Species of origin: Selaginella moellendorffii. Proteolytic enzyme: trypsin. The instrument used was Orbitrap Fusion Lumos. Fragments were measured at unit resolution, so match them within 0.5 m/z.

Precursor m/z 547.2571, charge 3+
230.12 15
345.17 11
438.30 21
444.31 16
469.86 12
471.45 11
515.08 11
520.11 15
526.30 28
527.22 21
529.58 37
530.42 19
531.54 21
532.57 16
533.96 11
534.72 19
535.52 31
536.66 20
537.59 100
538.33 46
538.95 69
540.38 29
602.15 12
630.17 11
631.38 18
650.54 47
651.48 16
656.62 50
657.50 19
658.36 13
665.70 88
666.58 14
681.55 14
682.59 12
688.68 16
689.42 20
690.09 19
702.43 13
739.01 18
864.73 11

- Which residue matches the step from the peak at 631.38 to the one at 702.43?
  The distance between the peaks is 71.05, which fits the residue mass of alanine (A), 71.04.

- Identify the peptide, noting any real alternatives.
  1) YM(ox)QEIQEAATHFR	0.99

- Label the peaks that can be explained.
  230.12 (y3 2+); 469.86 (b7 2+); 631.38 (y5); 665.70 (y11 2+); 702.43 (y6); 739.01 (y12 2+)

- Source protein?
  Conserved oligomeric Golgi complex subunit 5 (SELMODRAFT_125226, D8SUR3), residues 608 to 620; it is shared, with other genes numbering 1.

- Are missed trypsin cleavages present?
  No site was missed.

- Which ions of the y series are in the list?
  y3, y5, y6, y11 and y12.